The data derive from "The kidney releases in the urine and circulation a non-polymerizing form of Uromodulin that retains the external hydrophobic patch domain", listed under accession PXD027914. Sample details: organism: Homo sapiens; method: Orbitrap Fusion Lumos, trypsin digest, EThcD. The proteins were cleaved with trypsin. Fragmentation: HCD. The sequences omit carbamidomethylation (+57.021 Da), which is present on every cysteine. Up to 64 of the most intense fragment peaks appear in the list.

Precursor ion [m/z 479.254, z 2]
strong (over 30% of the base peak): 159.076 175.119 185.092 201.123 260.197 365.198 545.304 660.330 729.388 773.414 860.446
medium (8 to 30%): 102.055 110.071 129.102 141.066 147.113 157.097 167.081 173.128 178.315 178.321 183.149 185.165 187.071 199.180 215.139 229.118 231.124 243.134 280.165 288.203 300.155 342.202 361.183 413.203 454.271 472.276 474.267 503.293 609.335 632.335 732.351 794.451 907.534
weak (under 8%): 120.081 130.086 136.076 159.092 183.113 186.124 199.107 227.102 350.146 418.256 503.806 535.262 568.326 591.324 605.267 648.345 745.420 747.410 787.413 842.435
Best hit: PSIDALADR
How sure: firm
Lower-ranked matches: nothing close
PTMs: none
Cleavages seen: 7 of 8
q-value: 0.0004
Precursor neutral mass: 956.493 Da
Identified fragments:
ion	m/z
y1	175.119
y3	361.183
y4	474.267
y5	545.304
y6	660.330
y7	773.414
y8	860.446
b2	185.092
b4	413.203
y8-H2O	842.435
b2-H2O	167.081
b3-H2O	280.165
a2	157.097
Another precursor seems to contribute: GELEVLGKHPDIK [z=3] - y1 147.113, b2 187.071, y2 260.197, b3 300.155, y4 472.276, y5 609.335, y7 794.451, y8 907.534